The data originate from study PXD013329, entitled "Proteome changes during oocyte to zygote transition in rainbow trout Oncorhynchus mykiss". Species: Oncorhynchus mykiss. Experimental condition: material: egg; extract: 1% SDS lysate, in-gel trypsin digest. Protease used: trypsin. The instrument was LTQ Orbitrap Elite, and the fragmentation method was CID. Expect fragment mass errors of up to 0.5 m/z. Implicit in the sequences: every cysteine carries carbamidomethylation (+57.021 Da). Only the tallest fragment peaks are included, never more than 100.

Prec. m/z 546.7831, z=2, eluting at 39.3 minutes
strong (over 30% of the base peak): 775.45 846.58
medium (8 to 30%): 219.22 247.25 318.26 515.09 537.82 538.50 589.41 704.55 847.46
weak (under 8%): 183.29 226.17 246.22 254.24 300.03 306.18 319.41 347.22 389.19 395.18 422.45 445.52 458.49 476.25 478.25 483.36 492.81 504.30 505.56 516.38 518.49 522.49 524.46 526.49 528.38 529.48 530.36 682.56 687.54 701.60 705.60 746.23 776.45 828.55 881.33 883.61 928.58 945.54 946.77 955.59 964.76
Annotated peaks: {"846.58": "y8", "775.45": "y7", "318.26": "b3", "704.55": "y6", "219.22": "a2", "247.25": "b2", "537.82": "precursor-H2O(2+)", "589.41": "y5", "504.30": "b5", "705.60": "y6 M+1", "389.19": "b4", "776.45": "y7 M+1", "347.22": "y3", "945.54": "y9"}
Interpretation: M(+15.99)VAADLETVK
Certainty: near certain
PTMs: oxidation on M1
Chemical formula: C46H81N11O17S
Precursor mass error: -1.5 ppm
Intensity explained: 70%
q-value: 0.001
Neutral mass: 1091.552 Da
Order not fixed by the main ion series: L6-E7, T8-K10